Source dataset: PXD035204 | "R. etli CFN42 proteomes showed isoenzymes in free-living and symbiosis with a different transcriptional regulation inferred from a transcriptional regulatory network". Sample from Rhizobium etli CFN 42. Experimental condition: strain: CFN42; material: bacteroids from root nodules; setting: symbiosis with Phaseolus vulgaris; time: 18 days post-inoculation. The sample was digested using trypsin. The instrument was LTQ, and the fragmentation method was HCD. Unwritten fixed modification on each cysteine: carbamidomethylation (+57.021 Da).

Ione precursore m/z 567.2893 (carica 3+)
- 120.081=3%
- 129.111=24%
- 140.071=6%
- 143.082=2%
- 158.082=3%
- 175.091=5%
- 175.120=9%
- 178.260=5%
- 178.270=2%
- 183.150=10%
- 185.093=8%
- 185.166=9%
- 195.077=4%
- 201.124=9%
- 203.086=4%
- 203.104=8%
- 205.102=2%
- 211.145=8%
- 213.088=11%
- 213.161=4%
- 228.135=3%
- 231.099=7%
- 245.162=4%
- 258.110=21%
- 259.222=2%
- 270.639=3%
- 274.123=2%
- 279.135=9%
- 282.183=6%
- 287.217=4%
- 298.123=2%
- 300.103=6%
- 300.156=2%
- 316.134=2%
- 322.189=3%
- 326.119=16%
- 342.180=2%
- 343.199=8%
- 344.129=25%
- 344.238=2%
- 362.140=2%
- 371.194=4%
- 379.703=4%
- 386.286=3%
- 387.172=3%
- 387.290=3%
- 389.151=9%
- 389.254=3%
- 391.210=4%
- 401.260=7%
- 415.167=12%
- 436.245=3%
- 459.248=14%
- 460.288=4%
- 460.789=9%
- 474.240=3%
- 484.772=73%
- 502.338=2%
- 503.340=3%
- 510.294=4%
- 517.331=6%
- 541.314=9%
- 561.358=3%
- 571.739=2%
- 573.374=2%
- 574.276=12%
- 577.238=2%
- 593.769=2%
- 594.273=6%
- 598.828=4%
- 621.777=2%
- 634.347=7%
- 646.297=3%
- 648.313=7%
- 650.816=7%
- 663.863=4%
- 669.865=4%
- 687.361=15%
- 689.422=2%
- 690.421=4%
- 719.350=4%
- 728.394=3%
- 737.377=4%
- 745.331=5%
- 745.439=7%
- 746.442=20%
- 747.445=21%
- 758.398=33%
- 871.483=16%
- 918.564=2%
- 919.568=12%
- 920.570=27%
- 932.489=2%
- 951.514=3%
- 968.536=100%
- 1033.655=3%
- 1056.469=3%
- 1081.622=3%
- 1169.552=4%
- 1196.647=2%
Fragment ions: 175.120 [y(1)]; 322.189 [y(2)]; 459.248 [y(3)]; 574.276 [y(4)]; 687.361 [y(5)]; 758.398 [y(6)]; 379.703 [y(6)(2+)]; 871.483 [y(7)]; 436.245 [y(7)(2+)]; 968.536 [y(8)]; 484.772 [y(8)(2+)]; 1081.622 [y(9)]; 541.314 [y(9)(2+)]; 1196.647 [y(10)]; 598.828 [y(10)(2+)]; 634.347 [y(11)(2+)]; 669.865 [y(12)(2+)]; 231.099 [b(2)]; 362.140 [b(3)]; 951.514 [y(8)-17]; 213.088 [b(2)-18]; 344.129 [b(3)-18]; 415.167 [b(4)-18]; 203.104 [a(2)]; 143.082 [int. AA]; 175.091 [int. MA-28]; 183.150 [int. IP-28]; 203.086 [int. MA]; 211.145 [int. IP]; 258.110 [int. AAD]; 274.123 [int. MAA]; 282.183 [int. PLA]; 300.156 [int. ADI]; 371.194 [int. AADI]; 389.151 [int. MAAD]; 510.294 [int. PLAID]; 120.081 [imm(F)]
Possible identities:
  ETMAADIPLAIDHFR: 99%
Chemical formula: C75H118N20O23S; Calculated mass: 1698.8399 Da; Matched intensity: 57%; Cleavages seen: 13 of 14; Protein match: Aldehyde dehydrogenase (RHE_CH03723, Q2K3V8); Protein positions: 108-122